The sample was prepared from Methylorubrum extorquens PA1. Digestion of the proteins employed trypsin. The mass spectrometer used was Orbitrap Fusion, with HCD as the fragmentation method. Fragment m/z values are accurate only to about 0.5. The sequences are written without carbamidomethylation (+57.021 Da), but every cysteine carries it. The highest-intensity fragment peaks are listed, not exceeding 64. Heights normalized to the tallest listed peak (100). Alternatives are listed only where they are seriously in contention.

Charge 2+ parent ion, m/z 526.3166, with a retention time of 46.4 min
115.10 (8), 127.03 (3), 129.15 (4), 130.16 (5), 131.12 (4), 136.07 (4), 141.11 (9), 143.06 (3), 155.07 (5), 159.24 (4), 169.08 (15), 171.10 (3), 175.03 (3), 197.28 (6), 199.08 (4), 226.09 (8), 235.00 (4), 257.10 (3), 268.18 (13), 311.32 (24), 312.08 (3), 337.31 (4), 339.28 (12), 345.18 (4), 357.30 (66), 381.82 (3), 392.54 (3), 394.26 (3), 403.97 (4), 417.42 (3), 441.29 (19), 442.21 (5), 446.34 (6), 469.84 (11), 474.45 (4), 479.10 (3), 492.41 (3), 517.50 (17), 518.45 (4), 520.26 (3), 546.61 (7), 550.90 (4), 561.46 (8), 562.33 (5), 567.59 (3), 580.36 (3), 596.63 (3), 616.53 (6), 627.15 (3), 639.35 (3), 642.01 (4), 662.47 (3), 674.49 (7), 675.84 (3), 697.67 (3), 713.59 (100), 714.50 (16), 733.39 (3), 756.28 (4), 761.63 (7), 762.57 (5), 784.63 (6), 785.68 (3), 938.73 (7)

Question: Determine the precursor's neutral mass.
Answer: (m/z − 1.00728) × 2 = 1050.619 Da.

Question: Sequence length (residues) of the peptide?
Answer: 11 residues.

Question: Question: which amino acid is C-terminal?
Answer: R, that is, arginine.

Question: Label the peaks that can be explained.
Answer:
- y(4), 446.34
- y(6), 616.53
- y(7), 713.59
- y(7)^2+, 357.30
- y(8), 784.63
- y(9)^2+, 441.29
- y(10), 938.73
- y(10)^2+, 469.84
- b(3), 268.18
- b(4), 339.28
- a(4), 311.32
- y(7) iso1, 714.50
- y(8) iso1, 785.68

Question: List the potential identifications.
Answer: LGPAPVAASIR (99%)

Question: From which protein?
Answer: Lipoyl synthase (lipA, A9W6I4), residues 325 to 335.

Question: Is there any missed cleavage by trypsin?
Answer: No, none.

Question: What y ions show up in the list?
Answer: y4, y6, y7, y8, y9 and y10.